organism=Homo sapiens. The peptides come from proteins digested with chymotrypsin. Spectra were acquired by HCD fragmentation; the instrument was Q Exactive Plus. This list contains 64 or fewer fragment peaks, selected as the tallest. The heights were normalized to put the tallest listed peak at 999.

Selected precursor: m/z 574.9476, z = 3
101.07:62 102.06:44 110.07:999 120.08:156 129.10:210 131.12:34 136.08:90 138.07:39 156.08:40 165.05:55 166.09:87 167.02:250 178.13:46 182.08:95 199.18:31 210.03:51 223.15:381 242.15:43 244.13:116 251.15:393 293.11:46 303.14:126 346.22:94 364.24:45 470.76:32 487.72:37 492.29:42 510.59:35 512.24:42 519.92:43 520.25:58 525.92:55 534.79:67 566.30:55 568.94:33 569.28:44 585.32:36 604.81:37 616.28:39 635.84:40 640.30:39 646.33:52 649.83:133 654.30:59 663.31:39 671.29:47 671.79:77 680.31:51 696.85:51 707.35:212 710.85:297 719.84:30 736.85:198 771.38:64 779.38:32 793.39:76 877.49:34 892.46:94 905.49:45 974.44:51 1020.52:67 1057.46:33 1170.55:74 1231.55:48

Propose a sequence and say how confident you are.
HLLQQESGNRGAEHF (almost certain)

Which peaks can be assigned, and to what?
110.07 → H immonium
251.15 → b2
223.15 → a2
710.85 → b13^2+
736.85 → y13^2+
120.08 → F immonium
303.14 → y2
346.22 → b3-H2O
166.09 → y1
671.79 → y12-NH3^2+
793.39 → y14^2+
101.07 → Q immonium
646.33 → b12^2+
974.44 → y9
680.31 → y12^2+
1231.55 → y11
364.24 → b3
569.28 → precursor-NH3^3+
102.06 → E immonium
242.15 → int LQ
492.29 → b4
616.28 → y11^2+
487.72 → y9^2+
568.94 → precursor-H2O^3+
779.38 → b14^2+

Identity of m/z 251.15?
The signal at m/z 251.15 is annotated b2: the first 2 residues (HL), charge 1+.

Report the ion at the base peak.
The ion observed at m/z 110.07 is H immonium. It represents the immonium ion of histidine.

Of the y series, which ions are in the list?
y1, y2, y9, y11, y12, y13 and y14.